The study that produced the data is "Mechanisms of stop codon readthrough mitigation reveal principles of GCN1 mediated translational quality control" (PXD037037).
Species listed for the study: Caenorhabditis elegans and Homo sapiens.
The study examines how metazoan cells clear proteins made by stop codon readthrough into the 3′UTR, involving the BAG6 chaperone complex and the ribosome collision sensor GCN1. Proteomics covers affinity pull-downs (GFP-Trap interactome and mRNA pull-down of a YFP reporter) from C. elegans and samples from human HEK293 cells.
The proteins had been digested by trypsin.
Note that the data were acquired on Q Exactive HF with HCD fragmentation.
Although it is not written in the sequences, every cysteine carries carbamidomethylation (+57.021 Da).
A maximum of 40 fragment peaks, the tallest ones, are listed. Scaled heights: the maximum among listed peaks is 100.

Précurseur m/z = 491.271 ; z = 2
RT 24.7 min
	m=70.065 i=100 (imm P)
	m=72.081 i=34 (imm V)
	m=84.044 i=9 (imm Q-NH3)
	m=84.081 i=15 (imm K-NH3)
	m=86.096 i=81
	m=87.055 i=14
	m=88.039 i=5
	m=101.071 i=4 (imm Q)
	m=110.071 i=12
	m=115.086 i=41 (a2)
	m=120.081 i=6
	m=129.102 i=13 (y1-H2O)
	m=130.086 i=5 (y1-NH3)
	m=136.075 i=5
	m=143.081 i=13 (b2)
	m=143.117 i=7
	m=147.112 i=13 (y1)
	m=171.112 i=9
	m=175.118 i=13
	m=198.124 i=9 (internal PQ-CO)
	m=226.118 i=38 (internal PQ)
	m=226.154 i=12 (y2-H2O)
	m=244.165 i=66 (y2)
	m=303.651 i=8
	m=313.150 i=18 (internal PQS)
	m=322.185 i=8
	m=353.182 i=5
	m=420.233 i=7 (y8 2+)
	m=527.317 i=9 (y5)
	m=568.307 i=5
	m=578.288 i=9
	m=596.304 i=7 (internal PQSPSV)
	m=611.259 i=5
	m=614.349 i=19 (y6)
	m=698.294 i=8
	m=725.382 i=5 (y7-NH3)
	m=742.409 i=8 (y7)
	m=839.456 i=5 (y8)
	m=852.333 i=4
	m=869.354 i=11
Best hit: AAPQSPSVPK (0.99)
Modified residues: none | Matched intensity: 68% | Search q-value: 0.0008 | Protein: Nuclear pore complex protein Nup155 (NUP155, O75694) | Location: 988-997 | Measured neutral mass: 980.527 Da